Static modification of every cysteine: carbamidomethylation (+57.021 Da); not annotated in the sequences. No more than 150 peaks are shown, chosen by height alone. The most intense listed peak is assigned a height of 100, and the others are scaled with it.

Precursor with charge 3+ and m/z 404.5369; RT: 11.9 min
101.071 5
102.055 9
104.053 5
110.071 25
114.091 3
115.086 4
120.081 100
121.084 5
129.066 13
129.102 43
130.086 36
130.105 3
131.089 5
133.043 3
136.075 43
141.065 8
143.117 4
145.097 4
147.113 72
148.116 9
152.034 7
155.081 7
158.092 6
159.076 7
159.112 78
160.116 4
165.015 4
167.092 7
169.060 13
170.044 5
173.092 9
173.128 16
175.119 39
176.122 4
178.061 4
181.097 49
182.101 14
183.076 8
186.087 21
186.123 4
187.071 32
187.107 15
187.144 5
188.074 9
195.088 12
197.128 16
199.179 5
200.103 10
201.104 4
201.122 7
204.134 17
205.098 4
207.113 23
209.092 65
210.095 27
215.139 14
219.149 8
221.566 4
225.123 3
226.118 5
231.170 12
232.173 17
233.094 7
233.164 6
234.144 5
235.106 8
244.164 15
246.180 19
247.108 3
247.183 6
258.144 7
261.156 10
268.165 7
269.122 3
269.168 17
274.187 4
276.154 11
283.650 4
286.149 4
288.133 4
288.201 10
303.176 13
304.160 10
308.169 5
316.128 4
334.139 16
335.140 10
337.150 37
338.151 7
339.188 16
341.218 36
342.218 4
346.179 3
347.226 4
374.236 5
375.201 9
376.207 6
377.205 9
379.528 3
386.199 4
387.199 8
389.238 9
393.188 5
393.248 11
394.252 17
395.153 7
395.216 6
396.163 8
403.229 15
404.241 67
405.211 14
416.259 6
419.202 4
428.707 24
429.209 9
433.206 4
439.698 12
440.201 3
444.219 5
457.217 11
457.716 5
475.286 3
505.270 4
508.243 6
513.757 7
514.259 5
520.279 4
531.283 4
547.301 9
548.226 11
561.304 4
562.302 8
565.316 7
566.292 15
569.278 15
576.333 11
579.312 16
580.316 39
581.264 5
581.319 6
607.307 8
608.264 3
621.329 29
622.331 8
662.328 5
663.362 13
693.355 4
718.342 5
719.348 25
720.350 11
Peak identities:
- y1, 175.119
- y6, 719.348
- imm H, 110.071
- y7(2+), 428.707
- b2, 186.087
- y10-NH3(2+), 569.278
- y2, 303.176
- b2-NH3, 169.060
- y8(2+), 457.217
- y6+i, 720.350
- y4, 547.301
- y7(2+)+i, 429.209
- y9(2+), 513.757
- y3, 416.259
- a2, 158.092
- y5, 662.328
- imm Q, 101.071
- y8(2+)+i, 457.716
- y9(2+)+i, 514.259
- imm M, 104.053
- y1+i, 176.122
- y2-NH3, 286.149
Peptide candidates:
  GQLGHGDMIQR	0.90
Calculated monoisotopic mass: 1210.5877 Da
Error: +1.0 ppm
Matched intensity: 14%
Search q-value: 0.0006
Residues the ladder does not order: G1-Q2

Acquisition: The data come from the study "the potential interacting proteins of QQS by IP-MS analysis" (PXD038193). Sampled organism(s): Arabidopsis thaliana. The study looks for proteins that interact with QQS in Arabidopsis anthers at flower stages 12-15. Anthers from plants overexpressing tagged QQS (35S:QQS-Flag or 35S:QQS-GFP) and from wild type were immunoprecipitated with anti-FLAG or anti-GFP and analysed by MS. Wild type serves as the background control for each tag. Conditions of this sample: material: anthers; time: flower stage 12-15; genotype: QQS overexpression (35S:QQS-Flag); extract: anti-FLAG immunoprecipitation. Peptides were generated by digestion with trypsin. MS instrument: LTQ | fragmentation: HCD.